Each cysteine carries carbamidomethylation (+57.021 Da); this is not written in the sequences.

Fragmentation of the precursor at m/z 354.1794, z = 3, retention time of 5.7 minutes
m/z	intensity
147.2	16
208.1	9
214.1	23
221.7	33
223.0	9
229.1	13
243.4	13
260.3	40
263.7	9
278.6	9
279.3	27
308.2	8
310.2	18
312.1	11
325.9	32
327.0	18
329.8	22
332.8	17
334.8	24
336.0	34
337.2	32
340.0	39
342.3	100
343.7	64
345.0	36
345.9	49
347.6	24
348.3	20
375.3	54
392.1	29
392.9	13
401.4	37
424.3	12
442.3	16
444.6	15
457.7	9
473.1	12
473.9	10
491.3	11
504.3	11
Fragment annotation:
147.2 → y(1)
260.3 → y(2)
375.3 → y(3)
504.3 → y(4)
214.1 → b(2)
442.3 → b(4)
221.7 → b(4) 2+
279.3 → b(5) 2+
343.7 → b(6) 2+
401.4 → b(7) 2+
457.7 → b(8) 2+
310.2 → y(5) 2+ or b(3)-NH3
424.3 → y(7) 2+ or b(4)-H2O
Ranking:
1. GRIDDEDLK (very strong)
Mods: none
Elemental formula: C43H73N13O18
Error: -3.1 ppm
Intensity explained: 37%
Bond coverage: 6 of 8
Measured neutral mass: 1059.516 Da
Residues the ladder does not order: G1-R2, I3-D4

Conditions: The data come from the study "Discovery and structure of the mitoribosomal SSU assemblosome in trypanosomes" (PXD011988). Species of origin: Trypanosoma brucei brucei TREU927. Experimental condition: strain: TREU927; material: affinity-purified mitoribosomal small subunit assembly intermediate. Protease used: trypsin. The instrument in this experiment was LTQ Orbitrap Elite. Expect fragment mass errors of up to 0.5 m/z.